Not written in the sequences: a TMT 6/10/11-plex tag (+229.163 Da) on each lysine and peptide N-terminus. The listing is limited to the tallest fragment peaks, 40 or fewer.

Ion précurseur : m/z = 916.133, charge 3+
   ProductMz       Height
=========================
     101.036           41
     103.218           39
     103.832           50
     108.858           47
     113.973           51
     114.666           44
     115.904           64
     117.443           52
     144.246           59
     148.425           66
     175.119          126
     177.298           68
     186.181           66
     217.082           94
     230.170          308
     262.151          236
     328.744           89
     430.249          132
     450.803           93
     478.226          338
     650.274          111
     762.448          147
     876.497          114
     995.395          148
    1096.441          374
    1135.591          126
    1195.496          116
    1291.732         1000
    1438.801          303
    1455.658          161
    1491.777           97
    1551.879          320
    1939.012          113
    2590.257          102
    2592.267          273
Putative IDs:
- EALKEFDFLVTSEEGDSESR (0.99)
Modifications: only the fixed ones
Formula: C114[13C]8H190N26[15N]2O43
Explained intensity: 71%
Backbone bonds with an ion: 11 of 19
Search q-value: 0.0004
Annotated peaks: b7 (1291.732) | y10 (1096.441) | y4 (478.226) | b9 (1551.879) | intact tag (230.170) | b8 (1438.801) | y2 (262.151) | y13 (1455.658) | y9 (995.395) | b2 (430.249) | y1 (175.119) | y11 (1195.496) | b11²⁺ (876.497) | y6 (650.274) | internal-SE (217.082) | b4²⁺ (450.803)

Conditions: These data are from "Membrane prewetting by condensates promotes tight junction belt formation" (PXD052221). Taxon: Canis lupus familiaris. Recorded for this sample: strain: MDCK-II. The proteins underwent trypsin digestion. Spectrometer: Orbitrap Fusion Lumos.